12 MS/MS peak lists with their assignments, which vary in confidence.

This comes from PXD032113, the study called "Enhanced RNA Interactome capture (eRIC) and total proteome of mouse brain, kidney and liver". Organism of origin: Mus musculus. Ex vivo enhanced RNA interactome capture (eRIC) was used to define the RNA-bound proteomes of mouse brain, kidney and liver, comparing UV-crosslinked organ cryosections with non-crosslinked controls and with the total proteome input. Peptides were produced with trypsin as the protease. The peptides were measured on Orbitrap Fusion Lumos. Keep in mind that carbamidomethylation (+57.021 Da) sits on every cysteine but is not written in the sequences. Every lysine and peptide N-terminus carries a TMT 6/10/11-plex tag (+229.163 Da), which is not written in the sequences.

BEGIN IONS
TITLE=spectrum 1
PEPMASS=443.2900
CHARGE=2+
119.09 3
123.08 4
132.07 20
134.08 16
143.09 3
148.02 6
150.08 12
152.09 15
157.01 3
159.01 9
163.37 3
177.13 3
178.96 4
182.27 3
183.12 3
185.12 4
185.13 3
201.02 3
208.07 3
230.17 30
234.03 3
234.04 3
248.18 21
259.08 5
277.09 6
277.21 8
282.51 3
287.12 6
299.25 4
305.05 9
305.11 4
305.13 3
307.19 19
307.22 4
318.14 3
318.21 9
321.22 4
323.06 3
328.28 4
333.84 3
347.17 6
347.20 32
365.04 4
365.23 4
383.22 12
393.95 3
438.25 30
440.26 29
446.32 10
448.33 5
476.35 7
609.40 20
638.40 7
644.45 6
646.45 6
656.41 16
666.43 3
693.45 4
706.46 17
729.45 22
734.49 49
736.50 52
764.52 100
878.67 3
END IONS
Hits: no reliable match

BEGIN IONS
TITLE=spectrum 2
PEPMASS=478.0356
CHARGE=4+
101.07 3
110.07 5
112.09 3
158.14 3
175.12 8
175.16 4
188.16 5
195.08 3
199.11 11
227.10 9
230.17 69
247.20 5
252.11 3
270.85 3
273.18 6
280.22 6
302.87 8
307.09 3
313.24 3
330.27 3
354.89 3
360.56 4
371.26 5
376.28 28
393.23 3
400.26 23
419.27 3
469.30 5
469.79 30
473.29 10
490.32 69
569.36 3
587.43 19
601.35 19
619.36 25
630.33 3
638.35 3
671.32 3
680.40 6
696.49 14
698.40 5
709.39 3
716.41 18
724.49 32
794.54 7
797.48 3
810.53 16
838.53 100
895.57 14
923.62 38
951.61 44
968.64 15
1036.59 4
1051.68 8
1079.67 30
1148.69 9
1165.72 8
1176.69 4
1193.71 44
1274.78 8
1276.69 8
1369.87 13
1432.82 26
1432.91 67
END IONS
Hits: no reliable match

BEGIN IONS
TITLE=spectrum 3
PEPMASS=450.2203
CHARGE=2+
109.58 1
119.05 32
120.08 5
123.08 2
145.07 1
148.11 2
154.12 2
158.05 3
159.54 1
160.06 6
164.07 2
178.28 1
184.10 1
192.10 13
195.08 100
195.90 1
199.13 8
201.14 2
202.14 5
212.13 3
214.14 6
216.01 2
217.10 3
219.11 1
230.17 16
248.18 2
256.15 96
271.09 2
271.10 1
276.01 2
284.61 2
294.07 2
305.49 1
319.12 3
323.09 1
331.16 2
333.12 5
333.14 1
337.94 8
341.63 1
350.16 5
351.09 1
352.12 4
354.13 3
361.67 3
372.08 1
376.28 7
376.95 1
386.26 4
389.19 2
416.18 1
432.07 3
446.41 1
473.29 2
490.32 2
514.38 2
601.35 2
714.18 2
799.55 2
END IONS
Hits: no confident match

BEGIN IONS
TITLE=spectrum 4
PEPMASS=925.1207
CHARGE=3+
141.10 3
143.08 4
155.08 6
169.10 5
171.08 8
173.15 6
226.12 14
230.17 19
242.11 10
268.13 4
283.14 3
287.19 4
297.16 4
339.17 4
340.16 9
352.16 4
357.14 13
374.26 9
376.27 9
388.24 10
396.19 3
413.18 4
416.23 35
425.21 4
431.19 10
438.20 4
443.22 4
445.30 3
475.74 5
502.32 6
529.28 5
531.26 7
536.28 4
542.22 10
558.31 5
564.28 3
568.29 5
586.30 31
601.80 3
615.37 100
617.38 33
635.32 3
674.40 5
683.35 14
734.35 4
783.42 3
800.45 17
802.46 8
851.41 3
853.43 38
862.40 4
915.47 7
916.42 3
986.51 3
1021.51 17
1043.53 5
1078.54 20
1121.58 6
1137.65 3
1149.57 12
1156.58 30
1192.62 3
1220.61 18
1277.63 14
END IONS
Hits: unidentified

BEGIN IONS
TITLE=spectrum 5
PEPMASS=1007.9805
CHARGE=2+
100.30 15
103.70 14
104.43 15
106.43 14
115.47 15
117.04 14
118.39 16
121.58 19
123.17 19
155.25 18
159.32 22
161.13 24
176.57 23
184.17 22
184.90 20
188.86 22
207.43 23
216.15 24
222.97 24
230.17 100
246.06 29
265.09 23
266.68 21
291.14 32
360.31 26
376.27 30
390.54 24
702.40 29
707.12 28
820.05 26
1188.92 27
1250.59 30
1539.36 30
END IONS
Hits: unidentified

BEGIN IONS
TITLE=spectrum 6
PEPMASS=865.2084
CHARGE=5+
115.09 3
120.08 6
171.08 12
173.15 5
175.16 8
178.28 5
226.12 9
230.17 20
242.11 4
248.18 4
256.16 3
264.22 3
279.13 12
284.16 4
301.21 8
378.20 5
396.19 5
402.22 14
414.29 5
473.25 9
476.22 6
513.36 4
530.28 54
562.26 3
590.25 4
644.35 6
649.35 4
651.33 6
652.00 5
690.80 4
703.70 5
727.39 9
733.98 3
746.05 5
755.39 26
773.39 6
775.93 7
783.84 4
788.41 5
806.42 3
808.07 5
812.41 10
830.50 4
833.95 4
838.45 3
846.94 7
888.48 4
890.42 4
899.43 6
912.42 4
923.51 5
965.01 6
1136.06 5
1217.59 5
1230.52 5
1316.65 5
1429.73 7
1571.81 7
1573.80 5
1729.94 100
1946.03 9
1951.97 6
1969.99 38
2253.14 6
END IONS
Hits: not identified

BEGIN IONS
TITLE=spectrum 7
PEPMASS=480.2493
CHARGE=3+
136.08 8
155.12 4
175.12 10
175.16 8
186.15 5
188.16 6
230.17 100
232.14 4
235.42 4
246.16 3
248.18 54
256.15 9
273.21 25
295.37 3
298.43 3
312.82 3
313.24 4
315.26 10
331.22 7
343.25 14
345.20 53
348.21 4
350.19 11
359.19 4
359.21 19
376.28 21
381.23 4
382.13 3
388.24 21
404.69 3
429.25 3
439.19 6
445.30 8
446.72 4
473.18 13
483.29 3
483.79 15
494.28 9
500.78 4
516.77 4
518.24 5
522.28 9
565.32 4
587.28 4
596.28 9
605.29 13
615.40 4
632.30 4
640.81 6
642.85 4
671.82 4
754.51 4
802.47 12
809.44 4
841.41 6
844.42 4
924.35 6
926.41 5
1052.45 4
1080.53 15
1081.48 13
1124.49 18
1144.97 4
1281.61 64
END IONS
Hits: unknown

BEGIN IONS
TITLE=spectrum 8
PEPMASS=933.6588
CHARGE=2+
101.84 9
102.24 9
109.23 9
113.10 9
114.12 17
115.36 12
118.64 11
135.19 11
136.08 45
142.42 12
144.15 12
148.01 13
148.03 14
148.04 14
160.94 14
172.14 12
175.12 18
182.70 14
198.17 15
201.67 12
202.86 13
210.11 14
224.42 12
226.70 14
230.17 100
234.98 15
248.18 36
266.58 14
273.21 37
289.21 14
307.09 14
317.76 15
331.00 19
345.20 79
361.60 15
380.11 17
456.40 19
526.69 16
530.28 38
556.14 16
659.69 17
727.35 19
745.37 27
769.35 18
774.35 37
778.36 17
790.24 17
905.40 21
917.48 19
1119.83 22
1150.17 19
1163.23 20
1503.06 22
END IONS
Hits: no confident match

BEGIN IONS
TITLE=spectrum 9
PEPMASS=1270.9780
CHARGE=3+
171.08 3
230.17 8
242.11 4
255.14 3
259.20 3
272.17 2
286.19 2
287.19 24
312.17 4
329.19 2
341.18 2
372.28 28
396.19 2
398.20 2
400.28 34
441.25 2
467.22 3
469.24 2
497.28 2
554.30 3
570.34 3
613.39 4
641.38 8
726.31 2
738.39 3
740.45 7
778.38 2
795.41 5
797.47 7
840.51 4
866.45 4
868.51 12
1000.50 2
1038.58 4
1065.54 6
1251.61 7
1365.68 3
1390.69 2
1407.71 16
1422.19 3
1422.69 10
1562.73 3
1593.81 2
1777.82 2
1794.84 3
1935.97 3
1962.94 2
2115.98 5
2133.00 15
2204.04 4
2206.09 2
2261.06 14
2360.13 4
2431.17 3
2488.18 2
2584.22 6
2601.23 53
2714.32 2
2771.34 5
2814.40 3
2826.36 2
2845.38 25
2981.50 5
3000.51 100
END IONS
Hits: unidentified

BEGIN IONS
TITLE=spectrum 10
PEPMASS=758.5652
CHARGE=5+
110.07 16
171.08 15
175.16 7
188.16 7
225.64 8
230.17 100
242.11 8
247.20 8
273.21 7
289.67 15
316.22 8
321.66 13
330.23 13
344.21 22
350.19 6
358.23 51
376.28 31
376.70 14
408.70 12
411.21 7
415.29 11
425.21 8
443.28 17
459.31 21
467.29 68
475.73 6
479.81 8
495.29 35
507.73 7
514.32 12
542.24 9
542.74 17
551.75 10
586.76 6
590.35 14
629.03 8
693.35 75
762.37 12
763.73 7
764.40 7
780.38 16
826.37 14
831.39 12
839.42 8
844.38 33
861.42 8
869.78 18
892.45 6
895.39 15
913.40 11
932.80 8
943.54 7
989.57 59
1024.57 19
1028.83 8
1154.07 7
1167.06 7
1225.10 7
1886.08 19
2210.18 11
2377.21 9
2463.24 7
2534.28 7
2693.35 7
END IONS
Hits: no peptide assigned

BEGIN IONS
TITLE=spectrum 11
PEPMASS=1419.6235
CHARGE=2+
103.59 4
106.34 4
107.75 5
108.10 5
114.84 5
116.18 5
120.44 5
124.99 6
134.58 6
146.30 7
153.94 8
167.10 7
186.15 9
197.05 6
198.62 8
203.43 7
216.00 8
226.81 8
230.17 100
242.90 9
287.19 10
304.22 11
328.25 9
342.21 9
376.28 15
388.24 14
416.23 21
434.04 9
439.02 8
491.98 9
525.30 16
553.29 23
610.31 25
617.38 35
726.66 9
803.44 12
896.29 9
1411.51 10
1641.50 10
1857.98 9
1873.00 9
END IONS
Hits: no confident match

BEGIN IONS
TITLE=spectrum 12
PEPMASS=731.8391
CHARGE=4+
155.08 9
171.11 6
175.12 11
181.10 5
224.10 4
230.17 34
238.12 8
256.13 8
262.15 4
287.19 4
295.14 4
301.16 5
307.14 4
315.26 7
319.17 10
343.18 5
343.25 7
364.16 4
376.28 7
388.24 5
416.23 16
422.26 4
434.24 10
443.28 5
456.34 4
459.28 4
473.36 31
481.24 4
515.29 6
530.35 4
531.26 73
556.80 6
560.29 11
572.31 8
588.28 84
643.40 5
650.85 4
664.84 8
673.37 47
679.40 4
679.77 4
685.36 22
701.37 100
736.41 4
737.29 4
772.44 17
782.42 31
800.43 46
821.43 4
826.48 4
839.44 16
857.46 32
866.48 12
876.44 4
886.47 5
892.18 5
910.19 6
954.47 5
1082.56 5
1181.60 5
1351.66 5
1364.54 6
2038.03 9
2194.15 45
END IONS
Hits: unknown